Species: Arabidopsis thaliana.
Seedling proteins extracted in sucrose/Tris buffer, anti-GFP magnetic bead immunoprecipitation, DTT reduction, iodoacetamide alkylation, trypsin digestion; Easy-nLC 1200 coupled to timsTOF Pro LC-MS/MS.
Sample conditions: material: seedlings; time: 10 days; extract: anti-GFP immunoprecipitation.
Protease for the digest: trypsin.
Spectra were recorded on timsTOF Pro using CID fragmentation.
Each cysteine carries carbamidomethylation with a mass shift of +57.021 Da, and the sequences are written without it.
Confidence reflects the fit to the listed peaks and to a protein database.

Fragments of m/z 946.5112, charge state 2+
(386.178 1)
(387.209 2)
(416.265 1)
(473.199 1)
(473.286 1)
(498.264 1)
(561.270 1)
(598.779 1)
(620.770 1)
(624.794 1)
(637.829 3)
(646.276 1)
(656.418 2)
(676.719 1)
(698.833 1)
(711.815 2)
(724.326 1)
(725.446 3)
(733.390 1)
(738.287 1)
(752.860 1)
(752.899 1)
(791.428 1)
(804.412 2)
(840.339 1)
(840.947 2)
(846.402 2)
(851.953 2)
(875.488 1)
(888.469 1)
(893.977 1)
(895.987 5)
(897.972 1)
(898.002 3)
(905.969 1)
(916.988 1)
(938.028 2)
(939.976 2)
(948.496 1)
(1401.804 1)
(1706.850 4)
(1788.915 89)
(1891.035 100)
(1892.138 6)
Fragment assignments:
ion	m/z
y4	416.265
y5	473.286
y15++	733.390
y18-NH3++	888.469
Likeliest peptide: VLVDKTSGASYNALGLAGR
P(correct): 0.60
Close rivals: something else - 0.40